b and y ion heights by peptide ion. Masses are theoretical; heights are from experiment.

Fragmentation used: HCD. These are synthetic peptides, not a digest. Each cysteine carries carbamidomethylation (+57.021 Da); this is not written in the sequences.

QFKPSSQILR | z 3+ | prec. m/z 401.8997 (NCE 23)
175.119	9	y1
201.147	3	y3^2+
265.176	3	y4^2+
288.203	29	y2
308.692	2	y5^2+
338.177	1	b6^2+
400.735	5	y7^2+
401.287	100	y3
464.782	11	y8^2+
529.346	15	y4
538.317	5	y9^2+
616.378	4	y5
675.346	8	b6
703.410	2	y6
800.462	12	y7
803.405	2	b7

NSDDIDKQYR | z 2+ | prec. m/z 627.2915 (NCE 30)
175.119	7	y1
202.082	54	b2
317.109	12	b3
355.185	4	y5^2+
411.727	15	y6^2+
432.136	48	b4
469.241	25	y7^2+
526.754	39	y8^2+
545.220	7	b5
570.270	95	y9^2+
594.336	55	y4
660.247	9	b6
709.363	100	y5
822.447	49	y6
937.474	51	y7
1052.501	69	y8

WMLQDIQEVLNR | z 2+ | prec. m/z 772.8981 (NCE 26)
175.119	7	y1
289.162	22	y2
318.127	80	b2
402.246	36	y3
431.211	24	b3
501.314	20	y4
557.796	7	y9^2+
559.270	11	b4
614.338	34	y10^2+
630.357	29	y5
674.297	13	b5
679.858	4	y11^2+
758.416	69	y6
787.381	10	b6
871.500	36	y7
915.439	5	b7
986.527	84	y8
1044.482	3	b8
1114.585	78	y9
1143.550	6	b9
1227.669	100	y10
1256.634	2	b10
1358.710	14	y11

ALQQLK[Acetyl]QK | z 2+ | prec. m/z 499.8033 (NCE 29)
147.113	25	y1
185.128	76	b2
275.171	29	y2
313.187	23	b3
407.743	22	y6^2+
441.246	9	b4
445.277	72	y3
464.285	16	y7^2+
554.330	7	b5
558.361	65	y4
686.420	89	y5
724.435	3	b6
814.478	100	y6
927.562	1	y7

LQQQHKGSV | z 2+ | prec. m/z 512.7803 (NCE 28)
118.086	17	y1
242.150	90	b2
370.208	42	b3
390.235	30	y4
392.209	18	y7^2+
454.241	33	b8^2+
456.238	83	y8^2+
527.294	37	y5
635.326	21	b5
655.352	33	y6
783.411	100	y7
911.469	14	y8

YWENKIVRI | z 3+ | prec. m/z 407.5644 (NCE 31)
132.102	3	y1
288.203	16	y2
314.729	4	y5^2+
350.150	8	b2
371.750	11	y6^2+
387.271	100	y3
436.272	13	y7^2+
479.193	1	b3
500.355	82	y4
529.311	24	y8^2+
628.450	21	y5
742.493	40	y6
871.536	26	y7

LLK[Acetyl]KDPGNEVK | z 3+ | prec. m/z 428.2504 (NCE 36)
147.113	27	y1
227.175	5	b2
246.181	23	y2
322.174	8	y6^2+
375.224	3	y3
397.281	6	b3
443.735	1	y8^2+
489.267	7	y4
528.788	12	y9^2+
546.288	15	y5
585.330	3	y10^2+
640.403	6	b5
643.341	100	y6
758.368	14	y7
886.463	15	y8

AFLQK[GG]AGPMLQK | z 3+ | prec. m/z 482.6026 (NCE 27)
147.113	28	y1
219.113	66	b2
275.171	19	y2
308.678	42	y5^2+
332.197	18	b3
337.189	11	y6^2+
351.700	9	b5^2+
388.255	19	y3
460.255	8	b4
464.256	12	b8^2+
493.776	36	y8^2+
519.296	15	y4
557.805	26	y9^2+
614.348	100	y10^2+
616.349	74	y5
673.370	99	y6
687.882	11	y11^2+
702.393	10	b5
744.407	59	y7
773.430	4	b6
830.452	5	b7
986.545	30	y8

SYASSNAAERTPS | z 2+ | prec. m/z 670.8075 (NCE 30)
203.103	62	y2
251.103	100	b2
304.150	8	y3
322.140	42	b3
409.172	14	b4
460.251	24	y4
510.241	2	y10^2+
519.236	4	b10^2+
545.760	5	y11^2+
569.760	3	b11^2+
589.294	28	y5
610.247	3	b6
618.286	5	b12^2+
627.291	4	y12^2+
660.331	68	y6
681.284	9	b7
731.368	46	y7
845.411	46	y8
932.443	52	y9
1019.475	75	y10
1037.465	9	b10
1090.512	64	y11
1138.512	25	b11

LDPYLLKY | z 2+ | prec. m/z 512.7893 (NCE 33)
182.081	29	y1
229.118	30	b2
310.176	31	y2
398.734	100	y6^2+
423.260	18	y3
456.247	1	y7^2+
489.234	6	b4
536.344	26	y4
602.318	7	b5
699.408	26	y5
715.403	2	b6
796.460	38	y6
843.497	2	b7
911.487	12	y7